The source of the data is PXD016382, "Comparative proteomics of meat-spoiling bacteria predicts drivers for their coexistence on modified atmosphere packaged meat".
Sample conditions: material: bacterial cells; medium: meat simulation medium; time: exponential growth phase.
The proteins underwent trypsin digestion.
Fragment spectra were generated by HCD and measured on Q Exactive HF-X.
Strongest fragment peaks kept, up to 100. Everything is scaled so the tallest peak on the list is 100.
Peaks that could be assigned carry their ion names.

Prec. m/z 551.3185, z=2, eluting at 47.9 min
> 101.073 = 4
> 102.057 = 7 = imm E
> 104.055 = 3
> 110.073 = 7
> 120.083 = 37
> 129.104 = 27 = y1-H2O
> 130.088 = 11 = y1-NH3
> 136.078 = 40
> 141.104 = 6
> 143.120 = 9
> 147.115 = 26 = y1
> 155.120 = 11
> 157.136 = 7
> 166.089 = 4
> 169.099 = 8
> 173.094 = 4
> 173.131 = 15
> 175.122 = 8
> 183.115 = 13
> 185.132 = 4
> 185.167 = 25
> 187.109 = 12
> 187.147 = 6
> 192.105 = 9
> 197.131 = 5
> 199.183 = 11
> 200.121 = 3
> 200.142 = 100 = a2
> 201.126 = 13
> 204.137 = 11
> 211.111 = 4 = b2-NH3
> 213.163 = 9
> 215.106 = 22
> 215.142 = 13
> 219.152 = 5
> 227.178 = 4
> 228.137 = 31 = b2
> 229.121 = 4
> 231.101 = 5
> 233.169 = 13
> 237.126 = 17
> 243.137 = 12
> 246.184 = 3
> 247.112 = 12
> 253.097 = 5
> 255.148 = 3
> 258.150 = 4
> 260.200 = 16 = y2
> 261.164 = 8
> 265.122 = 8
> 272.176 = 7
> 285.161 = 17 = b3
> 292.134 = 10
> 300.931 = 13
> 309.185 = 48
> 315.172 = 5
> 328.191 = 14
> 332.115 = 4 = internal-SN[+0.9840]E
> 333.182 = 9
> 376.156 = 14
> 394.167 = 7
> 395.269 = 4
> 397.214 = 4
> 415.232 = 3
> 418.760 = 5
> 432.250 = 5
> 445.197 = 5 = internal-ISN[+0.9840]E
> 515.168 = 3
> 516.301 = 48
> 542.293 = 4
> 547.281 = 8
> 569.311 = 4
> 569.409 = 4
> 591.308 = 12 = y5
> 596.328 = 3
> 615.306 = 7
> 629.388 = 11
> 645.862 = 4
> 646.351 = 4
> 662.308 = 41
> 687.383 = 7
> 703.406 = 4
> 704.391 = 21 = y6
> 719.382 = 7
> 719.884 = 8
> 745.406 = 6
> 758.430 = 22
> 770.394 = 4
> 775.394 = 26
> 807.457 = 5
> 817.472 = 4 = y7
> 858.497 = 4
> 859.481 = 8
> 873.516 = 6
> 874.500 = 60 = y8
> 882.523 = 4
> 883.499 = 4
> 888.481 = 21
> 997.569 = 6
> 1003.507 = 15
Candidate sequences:
* NIGIISN[+0.9840]EIK, probability 0.95
Molecular formula: C48H84N12O17
Calculated mass: 1100.6077 Da
Error: +13.3 ppm
Matched intensity: 28%
Bond coverage: 6 of 9
Order not shown by the fragments: N1-I2, S6-E8